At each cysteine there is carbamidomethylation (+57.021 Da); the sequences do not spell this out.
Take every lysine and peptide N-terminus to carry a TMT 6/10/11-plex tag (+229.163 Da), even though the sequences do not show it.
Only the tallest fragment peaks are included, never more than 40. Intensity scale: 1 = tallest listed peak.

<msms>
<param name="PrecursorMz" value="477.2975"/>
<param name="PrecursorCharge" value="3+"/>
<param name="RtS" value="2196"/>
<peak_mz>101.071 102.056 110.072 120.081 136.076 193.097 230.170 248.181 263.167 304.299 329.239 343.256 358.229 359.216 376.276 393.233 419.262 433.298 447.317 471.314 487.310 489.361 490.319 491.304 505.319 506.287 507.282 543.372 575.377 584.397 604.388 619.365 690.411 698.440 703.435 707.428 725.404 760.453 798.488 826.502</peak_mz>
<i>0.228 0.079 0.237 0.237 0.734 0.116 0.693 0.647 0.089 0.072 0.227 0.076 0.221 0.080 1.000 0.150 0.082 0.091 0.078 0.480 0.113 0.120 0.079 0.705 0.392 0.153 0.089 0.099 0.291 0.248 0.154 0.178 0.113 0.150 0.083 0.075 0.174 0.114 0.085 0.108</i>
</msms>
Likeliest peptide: QILNQIDK
How sure: 0.99
Molecular formula: C58[13C]8H114N14[15N]2O18
Explained intensity: 44%
Bond coverage: 7 of 7
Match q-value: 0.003
Protein match: Alpha-2-HS-glycoprotein (Ahsg, P24090)
Protein's organism: Rattus norvegicus
Observed mass: 1428.871 Da
Order not shown by the fragments: none
Assignments:
ion	m/z
imm Q	101.07
whole tag	230.17
b1	358.23
y1	376.28
b2	471.31
y2	491.30
b3	584.40
y3	604.39
b4	698.44
b5	826.50
Probably mixed in: VFVQGYEK/3 at m/z 476.62, with y2 505.32, b3 575.38, b4 703.44, y4 725.40, b5 760.45

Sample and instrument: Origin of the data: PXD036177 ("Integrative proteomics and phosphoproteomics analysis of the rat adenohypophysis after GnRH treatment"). Biological source: Rattus norvegicus. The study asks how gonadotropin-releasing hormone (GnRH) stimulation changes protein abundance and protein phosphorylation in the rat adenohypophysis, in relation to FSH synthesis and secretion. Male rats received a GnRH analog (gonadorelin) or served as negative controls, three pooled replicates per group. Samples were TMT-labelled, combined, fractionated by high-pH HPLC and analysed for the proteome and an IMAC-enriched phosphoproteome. Recorded for this sample: material: adenohypophysis; multiplexed conditions: negative control and GnRH (gonadorelin) treated. Proteins were proteolysed with trypsin. Acquired on Q Exactive HF with HCD.